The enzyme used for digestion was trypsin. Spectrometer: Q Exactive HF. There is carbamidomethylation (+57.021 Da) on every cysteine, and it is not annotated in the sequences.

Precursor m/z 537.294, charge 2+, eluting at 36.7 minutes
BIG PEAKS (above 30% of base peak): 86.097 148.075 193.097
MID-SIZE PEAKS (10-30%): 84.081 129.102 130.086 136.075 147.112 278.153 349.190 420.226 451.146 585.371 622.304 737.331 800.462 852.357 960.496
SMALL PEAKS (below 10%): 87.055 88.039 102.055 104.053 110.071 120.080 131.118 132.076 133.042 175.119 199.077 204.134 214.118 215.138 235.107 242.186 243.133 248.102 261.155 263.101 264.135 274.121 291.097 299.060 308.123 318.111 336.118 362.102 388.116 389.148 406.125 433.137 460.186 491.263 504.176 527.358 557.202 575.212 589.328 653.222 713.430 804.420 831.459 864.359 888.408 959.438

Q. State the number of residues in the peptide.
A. Residue count: 9.

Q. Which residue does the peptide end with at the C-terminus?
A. K (lysine).

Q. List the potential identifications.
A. {"IELENTINK": "secure, 98%"}

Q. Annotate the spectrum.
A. y1 147.112 | y2 261.155 | y5 589.328 | y7 831.459 | y8 960.496 | b2 243.133 | y1-18 129.102 | y1-17 130.086 | a2 215.138 | immonium K-17 84.081 | immonium L/I 86.097 | immonium N 87.055 | immonium E 102.055